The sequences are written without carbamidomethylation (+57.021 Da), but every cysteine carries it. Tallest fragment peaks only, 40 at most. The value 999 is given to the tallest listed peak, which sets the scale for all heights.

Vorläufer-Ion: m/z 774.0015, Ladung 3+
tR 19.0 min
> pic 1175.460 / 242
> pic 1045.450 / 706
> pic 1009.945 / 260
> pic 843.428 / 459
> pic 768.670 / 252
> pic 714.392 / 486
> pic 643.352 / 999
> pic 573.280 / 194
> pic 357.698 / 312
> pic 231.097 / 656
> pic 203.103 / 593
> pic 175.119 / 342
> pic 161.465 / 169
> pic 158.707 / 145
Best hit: TEADEDRGQGDSSEEAPKQDR
Confidence: strong
Could also be: nothing close
Modifications: none
Chemical formula: C89H142N30O43
Error: -0.9 ppm
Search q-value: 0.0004
Protein: Sushi domain-containing protein 5 (SUSD5, O60279)
Protein positions: 229-249
Organism: Homo sapiens
Neutral mass: 2318.983 Da
Residues whose order the peaks leave open: T1-E2, D4-E14, P17-D20
Assignments:
mz,ion
175.119,y1
203.103,a2
231.097,b2
357.698,y6++
643.352,y5
714.392,y6
843.428,y7
1009.945,y18++
1045.450,y19++

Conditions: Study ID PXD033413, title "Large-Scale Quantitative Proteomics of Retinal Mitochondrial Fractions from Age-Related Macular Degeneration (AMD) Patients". The material is from Homo sapiens. Recorded for this sample: material: retinal pigment epithelium, organelle-enriched fraction; clinical group: early AMD (Minnesota Grading System stage 2). The protease used was trypsin. Spectrometer: Orbitrap Fusion Lumos.